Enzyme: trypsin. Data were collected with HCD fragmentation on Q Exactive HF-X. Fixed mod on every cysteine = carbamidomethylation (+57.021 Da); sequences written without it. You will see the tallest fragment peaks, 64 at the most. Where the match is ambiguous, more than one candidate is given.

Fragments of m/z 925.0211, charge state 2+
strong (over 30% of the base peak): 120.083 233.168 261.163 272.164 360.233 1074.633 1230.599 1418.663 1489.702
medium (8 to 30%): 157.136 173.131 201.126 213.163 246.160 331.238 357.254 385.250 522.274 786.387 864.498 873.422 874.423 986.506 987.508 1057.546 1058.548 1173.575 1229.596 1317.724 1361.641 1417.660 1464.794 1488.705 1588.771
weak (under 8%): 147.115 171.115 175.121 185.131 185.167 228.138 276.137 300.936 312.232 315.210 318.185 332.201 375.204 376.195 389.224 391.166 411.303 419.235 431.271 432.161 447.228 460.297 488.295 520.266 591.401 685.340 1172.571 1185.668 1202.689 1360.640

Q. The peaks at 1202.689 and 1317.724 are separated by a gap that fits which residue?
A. The separation is 115.035, consistent with aspartate (D) at residue mass 115.027.

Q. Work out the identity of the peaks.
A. [(272.164, "b3"), (1074.633, "y10"), (120.083, "imm(F)"), (201.126, "b2"), (385.250, "b4"), (1464.794, "y13"), (173.131, "a2"), (1317.724, "y12"), (357.254, "a4"), (331.238, "y3"), (864.498, "y8"), (1185.668, "y11-NH3"), (332.201, "AIF internal"), (391.166, "FDQ internal"), (447.228, "AIFD internal"), (147.115, "y1"), (1202.689, "y11")]

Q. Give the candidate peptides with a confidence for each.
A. SIAIFDQPISADFIALK
Estimated confidence: firm, 99%
Probable second peptide in the scan: FLVAGMGDALSTYFEAR [z=2] - y1 175.121, y2 246.160, b2 261.163, b3 360.233, y3 375.204, b4 431.271, b5 488.295, y4 522.274, y5 685.340, y6 786.387, y7 873.422, y8 986.506, y9 1057.546, y10 1172.571, y11 1229.596, y12 1360.640, y13 1417.660, y14 1488.705